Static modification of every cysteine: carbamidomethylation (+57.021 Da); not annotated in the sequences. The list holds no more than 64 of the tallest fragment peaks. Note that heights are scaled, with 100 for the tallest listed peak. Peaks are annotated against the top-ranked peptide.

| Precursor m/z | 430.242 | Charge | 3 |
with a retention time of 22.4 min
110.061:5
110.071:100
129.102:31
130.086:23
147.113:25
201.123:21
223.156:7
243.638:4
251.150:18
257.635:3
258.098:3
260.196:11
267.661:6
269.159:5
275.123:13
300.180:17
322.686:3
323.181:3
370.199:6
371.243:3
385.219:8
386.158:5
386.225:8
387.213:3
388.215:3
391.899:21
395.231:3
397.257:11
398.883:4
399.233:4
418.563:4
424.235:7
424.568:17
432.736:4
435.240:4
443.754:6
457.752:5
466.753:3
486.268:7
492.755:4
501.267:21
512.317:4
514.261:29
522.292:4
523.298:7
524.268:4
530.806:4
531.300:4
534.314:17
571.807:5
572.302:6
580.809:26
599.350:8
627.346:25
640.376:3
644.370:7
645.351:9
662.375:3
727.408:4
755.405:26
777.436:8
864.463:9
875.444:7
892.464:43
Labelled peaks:
y1 +K: 147.113
y2 +L: 260.196
y3 +H: 397.257
y4 +H: 534.314
y4(2+): 267.661
y5 +Q: 662.375
y8(2+) +REI: 530.806
y9(3+) +L: 391.899
b3 +DLR: 385.219
b4 +E: 514.261
b4(2+): 257.635
b5 +I: 627.346
b6 +Q: 755.405
b7 +H: 892.464
b9(2+) +HL: 571.807
y1-H2O: 129.102
y1-NH3: 130.086
y5-NH3: 645.351
y5-NH3(2+): 323.181
y8-NH3(2+): 522.292
b7-NH3: 875.444
a2: 201.123
a4: 486.268
a5: 599.350
a6: 727.408
precursor-H2O(3+): 424.235
precursor-NH3(3+): 424.568
HL-CO internal: 223.156
HL internal: 251.150
HH internal: 275.123
LRE internal: 399.233
LREI internal: 512.317
imm. H: 110.071
Best hit: DLREIQHHLK
Confidence in the match: 99%
Alternative assignments: none found
Calculated mass: 1287.7048 Da | Intensity explained: 73% | Bond coverage: 9 of 9 | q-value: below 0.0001 | Neutral mass: 1287.704 Da | Order not fixed by the main ion series: none

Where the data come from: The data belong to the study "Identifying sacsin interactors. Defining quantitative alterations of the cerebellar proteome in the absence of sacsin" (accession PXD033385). Species listed for the study: Homo sapiens and Mus musculus. Conditions of this sample: strain: C57BL/6; material: cerebellum; genotype: wild type; extract: whole tissue lysate (8 M urea); method: Orbitrap Exploris 480. Enzyme used for proteolysis: trypsin. Fragmentation: HCD.